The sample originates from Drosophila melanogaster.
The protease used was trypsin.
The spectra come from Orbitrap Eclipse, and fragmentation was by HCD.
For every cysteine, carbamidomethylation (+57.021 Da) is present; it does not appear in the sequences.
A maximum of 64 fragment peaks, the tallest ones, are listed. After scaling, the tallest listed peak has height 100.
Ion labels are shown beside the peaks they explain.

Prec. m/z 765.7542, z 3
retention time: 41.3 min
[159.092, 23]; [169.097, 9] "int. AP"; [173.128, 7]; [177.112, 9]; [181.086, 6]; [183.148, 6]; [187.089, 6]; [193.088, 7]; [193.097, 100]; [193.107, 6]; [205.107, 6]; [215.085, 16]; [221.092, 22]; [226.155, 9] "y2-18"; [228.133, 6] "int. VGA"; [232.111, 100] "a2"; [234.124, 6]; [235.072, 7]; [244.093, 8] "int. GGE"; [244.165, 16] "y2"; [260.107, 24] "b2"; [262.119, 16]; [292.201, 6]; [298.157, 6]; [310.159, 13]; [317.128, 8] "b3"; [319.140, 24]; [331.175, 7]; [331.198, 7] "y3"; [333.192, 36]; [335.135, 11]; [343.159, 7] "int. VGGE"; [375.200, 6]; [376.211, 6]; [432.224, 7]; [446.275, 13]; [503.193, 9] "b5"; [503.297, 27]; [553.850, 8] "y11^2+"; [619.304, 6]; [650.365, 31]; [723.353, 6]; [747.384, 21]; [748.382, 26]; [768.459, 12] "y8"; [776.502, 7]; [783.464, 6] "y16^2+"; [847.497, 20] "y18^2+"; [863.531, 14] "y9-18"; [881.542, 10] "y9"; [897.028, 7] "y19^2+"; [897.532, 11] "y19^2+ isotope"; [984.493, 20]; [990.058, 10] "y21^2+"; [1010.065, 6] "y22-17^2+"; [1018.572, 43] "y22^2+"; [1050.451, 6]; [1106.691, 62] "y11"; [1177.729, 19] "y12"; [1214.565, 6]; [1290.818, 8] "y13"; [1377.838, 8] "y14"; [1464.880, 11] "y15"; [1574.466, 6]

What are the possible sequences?
CVGGEVGATSSLAPKIGPLGLSPK
Certainty: 0.99

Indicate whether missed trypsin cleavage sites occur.
The number of missed sites is 1: after K15.